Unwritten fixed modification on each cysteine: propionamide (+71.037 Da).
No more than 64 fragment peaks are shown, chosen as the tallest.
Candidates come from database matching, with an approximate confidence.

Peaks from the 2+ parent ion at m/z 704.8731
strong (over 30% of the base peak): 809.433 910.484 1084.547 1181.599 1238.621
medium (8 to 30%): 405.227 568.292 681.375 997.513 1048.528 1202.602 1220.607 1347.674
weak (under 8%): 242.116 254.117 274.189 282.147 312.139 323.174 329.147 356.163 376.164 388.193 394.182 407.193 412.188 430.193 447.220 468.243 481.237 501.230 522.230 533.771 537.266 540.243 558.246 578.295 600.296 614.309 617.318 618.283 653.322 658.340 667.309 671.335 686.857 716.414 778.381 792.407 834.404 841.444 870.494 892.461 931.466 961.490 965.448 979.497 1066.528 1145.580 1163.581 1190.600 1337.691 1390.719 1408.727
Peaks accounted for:
274.189  y2 +VR
405.227  y3 +M
568.292  y4 +Y
681.375  y5 +L
809.433  y6 +Q
910.484  y7 +T
997.513  y8 +S
1084.547  y9 +S
1181.599  y10 +P
1238.621  y11 +G
1337.691  y12 +V
600.296  b7
841.444  b9 +QL
792.407  y6-NH3
979.497  y8-H2O
1066.528  y9-H2O
533.771  y9-H2O++
1163.581  y10-H2O
1220.607  y11-H2O
481.237  b6-H2O
1408.727  parent
242.116  internal-GPS
329.147  internal-GPSS
394.182  internal-YMV
501.230  internal-PSSTQ
Best hit: AVGPSSTQLYMVR
Confidence in the match: confident, 99%
Alternative assignments: n/a
Monoisotopic mass: 1407.7180 Da
Source protein: Cytoplasmic FMR1-interacting protein 1 (CYFIP1, Q7L576)
Location: 551-563
Precursor neutral mass: 1407.732 Da

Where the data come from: The analysed material came from Homo sapiens. The sample: material: cerebral cortex; clinical group: chronic traumatic encephalopathy; extract: sarkosyl-insoluble fraction. Protease: trypsin. The experiment used timsTOF Pro as its mass spectrometer.